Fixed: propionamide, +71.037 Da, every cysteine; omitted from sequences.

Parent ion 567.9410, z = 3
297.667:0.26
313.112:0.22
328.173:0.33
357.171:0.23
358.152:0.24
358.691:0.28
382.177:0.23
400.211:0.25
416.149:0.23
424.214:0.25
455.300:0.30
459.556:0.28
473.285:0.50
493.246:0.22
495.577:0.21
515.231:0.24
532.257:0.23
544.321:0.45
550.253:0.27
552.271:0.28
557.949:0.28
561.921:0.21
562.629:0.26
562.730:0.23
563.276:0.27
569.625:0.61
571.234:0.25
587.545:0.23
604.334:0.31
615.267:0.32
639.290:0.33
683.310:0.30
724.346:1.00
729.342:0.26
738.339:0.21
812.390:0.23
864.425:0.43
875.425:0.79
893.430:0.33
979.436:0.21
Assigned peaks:
- 473.285: y4
- 544.321: y5
- 875.425: y8
- 515.231: b8²⁺
- 615.267: b10²⁺
- 493.246: y9-H2O²⁺
- 571.234: b9-NH3²⁺
What it could be:
1. RQNYHQDSEAAINR | likely
Neutral mass: 1700.801 Da

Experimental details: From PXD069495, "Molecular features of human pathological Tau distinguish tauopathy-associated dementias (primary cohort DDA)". Species of origin: Homo sapiens. Experimental condition: material: cerebral cortex; clinical group: Alzheimer disease; extract: sarkosyl-insoluble fraction. Peptides were generated by digestion with trypsin. The peptides were measured on timsTOF Pro.